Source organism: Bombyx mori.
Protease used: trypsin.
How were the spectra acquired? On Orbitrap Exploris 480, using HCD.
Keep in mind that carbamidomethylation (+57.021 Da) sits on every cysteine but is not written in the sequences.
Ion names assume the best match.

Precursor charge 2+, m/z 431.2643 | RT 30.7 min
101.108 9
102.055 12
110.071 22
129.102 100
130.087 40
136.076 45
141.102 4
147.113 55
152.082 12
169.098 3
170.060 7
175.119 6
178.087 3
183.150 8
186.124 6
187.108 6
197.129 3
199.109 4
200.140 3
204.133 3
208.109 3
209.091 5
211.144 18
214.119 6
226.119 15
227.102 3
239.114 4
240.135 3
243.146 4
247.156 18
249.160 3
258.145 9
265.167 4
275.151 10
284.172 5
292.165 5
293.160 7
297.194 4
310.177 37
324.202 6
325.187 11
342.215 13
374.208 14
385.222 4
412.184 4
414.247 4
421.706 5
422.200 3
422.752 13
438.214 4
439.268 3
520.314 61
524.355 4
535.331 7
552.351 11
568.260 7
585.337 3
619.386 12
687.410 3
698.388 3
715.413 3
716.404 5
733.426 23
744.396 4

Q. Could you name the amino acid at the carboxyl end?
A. K (lysine).

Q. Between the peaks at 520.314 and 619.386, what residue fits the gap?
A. The residue mass of valine (V) is 99.068, which matches the gap of 99.072.

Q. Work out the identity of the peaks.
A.
- 147.113: y1 +K
- 310.177: y2 +Y
- 520.314: y4 +PL
- 619.386: y5 +V
- 733.426: y6 +N
- 243.146: b2 +KN
- 342.215: b3 +V
- 439.268: b4 +P
- 552.351: b5 +L
- 715.413: b6 +Y
- 129.102: y1-18
- 130.087: y1-17
- 292.165: y2-18
- 716.404: y6-17
- 226.119: b2-17
- 324.202: b3-18
- 325.187: b3-17
- 698.388: b6-17
- 101.108: a1
- 524.355: a5
- 422.752: prec-17(2+)
- 183.150: int(PL-28)
- 186.124: int(NV-28)
- 197.129: int(VP)
- 211.144: int(PL)
- 214.119: int(NV)
- 374.208: int(PLY)
- 136.076: Imm-Y

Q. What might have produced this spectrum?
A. KNVPLYK
Certainty: 0.99
Next best: none found

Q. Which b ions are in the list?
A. b2, b3, b4, b5 and b6.